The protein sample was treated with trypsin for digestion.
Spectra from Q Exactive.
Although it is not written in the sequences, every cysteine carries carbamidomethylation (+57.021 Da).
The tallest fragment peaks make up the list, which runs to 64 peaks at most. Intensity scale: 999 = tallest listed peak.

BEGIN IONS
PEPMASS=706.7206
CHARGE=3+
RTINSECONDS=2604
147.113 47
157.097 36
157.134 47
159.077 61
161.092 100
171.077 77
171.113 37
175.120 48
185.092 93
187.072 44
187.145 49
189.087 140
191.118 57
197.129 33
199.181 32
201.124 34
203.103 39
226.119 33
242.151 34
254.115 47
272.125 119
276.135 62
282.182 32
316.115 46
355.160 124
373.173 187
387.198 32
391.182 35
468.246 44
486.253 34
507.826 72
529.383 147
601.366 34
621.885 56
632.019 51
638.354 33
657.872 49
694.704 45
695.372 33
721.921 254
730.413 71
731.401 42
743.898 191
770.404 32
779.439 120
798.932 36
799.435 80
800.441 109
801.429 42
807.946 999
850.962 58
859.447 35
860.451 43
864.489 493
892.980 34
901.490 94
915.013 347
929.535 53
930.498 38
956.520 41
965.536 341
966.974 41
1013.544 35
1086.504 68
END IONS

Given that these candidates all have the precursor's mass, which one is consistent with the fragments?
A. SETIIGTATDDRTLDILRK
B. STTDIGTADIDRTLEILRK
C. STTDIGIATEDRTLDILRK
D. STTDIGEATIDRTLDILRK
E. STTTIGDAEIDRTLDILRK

E, STTTIGDAEIDRTLDILRK.

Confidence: confident, 99%
Annotation:
147.113  y1
159.077  int(DA-28)
161.092  a2
171.077  b2-18
171.113  int(IG)
185.092  int(TT-18)
187.072  int(DA)
189.087  b2
203.103  int(TT)
272.125  b3-18
316.115  int(DAE)
373.173  b4-18
391.182  b4
486.253  b5-18
507.826  y8^2+
529.383  y4
621.885  y10^2+
721.921  y12^2+
779.439  y13^2+
799.435  y14-17^2+
807.946  y14^2+
864.489  y15^2+
915.013  y16^2+
965.536  y17^2+
1086.504  b11-18